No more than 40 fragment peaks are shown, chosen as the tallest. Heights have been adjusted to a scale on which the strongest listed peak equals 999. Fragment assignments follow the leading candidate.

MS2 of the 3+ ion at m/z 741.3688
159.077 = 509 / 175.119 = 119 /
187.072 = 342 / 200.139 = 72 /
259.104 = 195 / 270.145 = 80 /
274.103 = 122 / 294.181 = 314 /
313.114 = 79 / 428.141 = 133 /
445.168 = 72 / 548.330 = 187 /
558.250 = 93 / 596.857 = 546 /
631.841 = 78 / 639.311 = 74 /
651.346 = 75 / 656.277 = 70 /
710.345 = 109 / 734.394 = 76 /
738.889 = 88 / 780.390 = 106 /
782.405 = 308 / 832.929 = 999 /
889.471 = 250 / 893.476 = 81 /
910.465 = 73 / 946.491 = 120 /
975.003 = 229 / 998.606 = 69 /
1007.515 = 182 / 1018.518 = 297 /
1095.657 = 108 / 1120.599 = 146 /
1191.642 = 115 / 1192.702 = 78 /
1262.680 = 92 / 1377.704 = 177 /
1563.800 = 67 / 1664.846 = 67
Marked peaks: {"294.181": "y2", "651.346": "y5", "780.390": "y6", "893.476": "y7", "1007.515": "y8", "1120.599": "y9", "1191.642": "y10", "1262.680": "y11", "631.841": "y11(2+)", "1377.704": "y12", "738.889": "y13(2+)", "1563.800": "y14", "782.405": "y14(2+)", "1664.846": "y15", "832.929": "y15(2+)", "889.471": "y16(2+)", "946.491": "y17(2+)", "975.003": "y18(2+)", "1018.518": "y19(2+)", "187.072": "b2", "274.103": "b3", "445.168": "b5", "558.250": "b6", "313.114": "b4-H2O", "428.141": "b5-NH3", "159.077": "a2", "259.104": "internal-SGN"}
Potential peptides:
- DASGNITSVDAALNLENKDFK | almost certain, 99%
Precursor error: -0.8 ppm | Intensity explained: 76% | Protein: Bifunctional glutamate/proline--tRNA ligase (GluProRS, P28668) | Residues: 588-608 | Organism: Drosophila melanogaster | Observed mass: 2221.085 Da

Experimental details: Sample species: Drosophila melanogaster. Sample conditions: strain: S2R+; material: cells; genotype: control knockdown (lacZ dsRNA). Proteolysis was carried out with trypsin. Fragmentation was carried out by HCD, with Q Exactive Plus as the instrument.